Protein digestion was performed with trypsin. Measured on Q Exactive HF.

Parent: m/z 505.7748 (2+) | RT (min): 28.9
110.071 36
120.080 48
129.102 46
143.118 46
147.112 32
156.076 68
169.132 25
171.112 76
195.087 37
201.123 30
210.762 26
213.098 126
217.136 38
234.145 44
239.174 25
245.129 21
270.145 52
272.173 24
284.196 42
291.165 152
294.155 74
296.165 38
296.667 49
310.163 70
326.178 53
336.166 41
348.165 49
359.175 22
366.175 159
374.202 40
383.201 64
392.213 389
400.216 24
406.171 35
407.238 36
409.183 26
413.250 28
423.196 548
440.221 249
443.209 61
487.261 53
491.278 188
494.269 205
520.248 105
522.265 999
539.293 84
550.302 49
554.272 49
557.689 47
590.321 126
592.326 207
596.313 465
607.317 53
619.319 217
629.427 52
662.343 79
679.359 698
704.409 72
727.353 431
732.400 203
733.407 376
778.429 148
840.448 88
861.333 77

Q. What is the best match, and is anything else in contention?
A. VAIMGVGGLGH
Assignment confidence: firm, 99%

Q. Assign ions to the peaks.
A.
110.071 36 imm. H
120.080 48 ?
129.102 46 ?
143.118 46 a2
147.112 32 ?
156.076 68 y1
169.132 25 ?
171.112 76 b2
195.087 37 y2-H2O
201.123 30 ?
210.762 26 ?
213.098 126 y2
217.136 38 ?
234.145 44 ?
239.174 25 ?
245.129 21 ?
270.145 52 ?
272.173 24 ?
284.196 42 b3
291.165 152 ?
294.155 74 ?
296.165 38 ?
296.667 49 ?
310.163 70 ?
326.178 53 y3
336.166 41 ?
348.165 49 ?
359.175 22 ?
366.175 159 ?
374.202 40 ?
383.201 64 y4
392.213 389 ?
400.216 24 ?
406.171 35 ?
407.238 36 ?
409.183 26 ?
413.250 28 ?
423.196 548 ?
440.221 249 y5
443.209 61 ?
487.261 53 ?
491.278 188 ?
494.269 205 ?
520.248 105 ?
522.265 999 ?
539.293 84 y6
550.302 49 ?
554.272 49 ?
557.689 47 ?
590.321 126 ?
592.326 207 ?
596.313 465 y7
607.317 53 ?
619.319 217 ?
629.427 52 ?
662.343 79 ?
679.359 698 ?
704.409 72 ?
727.353 431 y8
732.400 203 ?
733.407 376 ?
778.429 148 ?
840.448 88 ?
861.333 77 ?